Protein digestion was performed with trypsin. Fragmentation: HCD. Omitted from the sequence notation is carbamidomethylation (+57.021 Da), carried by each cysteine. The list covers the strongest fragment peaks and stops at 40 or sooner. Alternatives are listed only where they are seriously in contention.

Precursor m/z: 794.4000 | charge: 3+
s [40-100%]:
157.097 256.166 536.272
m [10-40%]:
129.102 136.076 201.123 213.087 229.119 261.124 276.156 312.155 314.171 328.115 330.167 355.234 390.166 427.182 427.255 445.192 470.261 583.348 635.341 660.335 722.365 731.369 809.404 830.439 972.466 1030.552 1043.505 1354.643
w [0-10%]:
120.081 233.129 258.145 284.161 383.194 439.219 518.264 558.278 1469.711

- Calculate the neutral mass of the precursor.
  Evaluating 3 × (m/z − 1.00728) gives 2380.178 Da.

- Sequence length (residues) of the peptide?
  21 amino acid residues.

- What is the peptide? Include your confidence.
  (carb)-LVVDLTDIDPDVAYSSVPYEK
Assignment confidence: almost certain

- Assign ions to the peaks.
  276.156: y2
439.219: y3
536.272: y4
635.341: y5
722.365: y6
809.404: y7
972.466: y8
1043.505: y9
1354.643: y12
157.097: b1
256.166: b2
355.234: b3
470.261: b4
583.348: b5
258.145: y2-H2O
518.264: y4-H2O
129.102: a1
201.123: internal DL-CO
213.087: internal DP
229.119: internal DL
233.129: internal PY-CO
261.124: internal PY
284.161: internal SVP
312.155: internal PDV
314.171: internal VVD
328.115: internal DPD
330.167: internal DLT
383.194: internal PDVA
390.166: internal PYE
427.182: internal DPDV
427.255: internal VVDL
445.192: internal DLTD
136.076: Imm-Y

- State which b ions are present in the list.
  b1, b2, b3, b4 and b5.

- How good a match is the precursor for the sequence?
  +4.0 ppm, based on a calculated m/z of 794.3968.